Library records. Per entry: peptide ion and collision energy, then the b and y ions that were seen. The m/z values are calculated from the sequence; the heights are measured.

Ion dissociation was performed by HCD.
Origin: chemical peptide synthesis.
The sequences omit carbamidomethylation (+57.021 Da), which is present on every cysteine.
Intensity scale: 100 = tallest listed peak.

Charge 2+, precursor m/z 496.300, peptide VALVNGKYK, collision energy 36
147.113 : 52 y1
171.113 : 86 b2
284.197 : 29 b3
305.171 : 2 y5^2
310.176 : 21 y2
354.706 : 4 y6^2
411.248 : 4 y7^2
438.271 : 8 y3
495.293 : 34 y4
609.336 : 100 y5
708.404 : 81 y6
821.488 : 50 y7
892.525 : 35 y8

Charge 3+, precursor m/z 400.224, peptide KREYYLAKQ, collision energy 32
147.076 : 100 y1
230.150 : 5 y4^2
275.171 : 51 y2
285.203 : 5 b2
346.208 : 44 y3
414.246 : 9 b3
459.293 : 16 y4
462.751 : 16 b7^2
526.798 : 7 b8^2
577.309 : 21 b4
740.373 : 26 b5
853.457 : 7 b6
924.494 : 9 b7

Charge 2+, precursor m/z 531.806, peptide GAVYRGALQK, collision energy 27
129.066 : 9 b2
147.113 : 72 y1
228.134 : 17 b3
275.171 : 27 y2
338.182 : 3 b7^2
388.255 : 12 y3
391.198 : 1 b4
394.724 : 16 b8^2
418.243 : 12 y7^2
458.754 : 17 b9^2
467.777 : 34 y8^2
503.296 : 11 y9^2
516.314 : 14 y5
547.299 : 18 b5
604.320 : 3 b6
672.415 : 7 y6
675.357 : 30 b7
788.441 : 100 b8
835.478 : 21 y7
916.500 : 99 b9

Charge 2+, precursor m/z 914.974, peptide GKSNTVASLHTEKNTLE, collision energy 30
148.060 : 5 y1
186.124 : 46 b2
261.145 : 18 y2
387.199 : 11 b4
488.246 : 15 b5
587.315 : 44 b6
604.330 : 38 y5
658.352 : 36 b7
733.373 : 13 y6
734.381 : 52 b14^2
745.384 : 16 b8
784.905 : 36 b15^2
822.415 : 22 y15^2
834.420 : 27 y7
841.447 : 100 b16^2
858.468 : 27 b9
971.479 : 54 y8
995.527 : 29 b10
1084.563 : 21 y9
1096.575 : 32 b11
1171.595 : 31 y10
1225.617 : 35 b12
1242.632 : 55 y11
1341.701 : 18 y12
1353.712 : 11 b13
1442.749 : 10 y13

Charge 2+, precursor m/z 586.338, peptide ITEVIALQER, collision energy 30
215.139 : 34 b2
344.182 : 19 b3
414.751 : 4 y7^2
443.250 : 8 b4
529.796 : 3 y9^2
545.304 : 35 y4
616.341 : 2 y5
627.371 : 1 b6
729.425 : 100 y6
828.494 : 54 y7
957.536 : 83 y8
1058.584 : 35 y9

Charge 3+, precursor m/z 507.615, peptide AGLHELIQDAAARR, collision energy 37
129.066 : 1 b2
175.119 : 25 y1
237.151 : 3 y4^2
242.150 : 3 b3
272.669 : 78 y5^2
330.183 : 4 y6^2
379.209 : 9 b4
394.212 : 10 y7^2
402.257 : 2 y3
450.754 : 22 y8^2
473.294 : 6 y4
507.296 : 55 y9^2
508.251 : 11 b5
544.331 : 15 y5
571.817 : 100 y10^2
621.336 : 15 b6
640.347 : 45 y11^2
659.358 : 7 y6
696.889 : 3 y12^2
725.400 : 4 y13^2
734.420 : 5 b7
787.417 : 6 y7
900.501 : 1 y8
977.505 : 1 b9
1013.585 : 1 y9

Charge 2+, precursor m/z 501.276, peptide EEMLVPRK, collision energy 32
259.092 : 39 b2
303.214 : 2 y2
306.713 : 4 y5^2
372.233 : 8 y6^2
390.133 : 11 b3
400.267 : 100 y3
499.335 : 77 y4
612.419 : 66 y5
743.460 : 53 y6
872.502 : 5 y7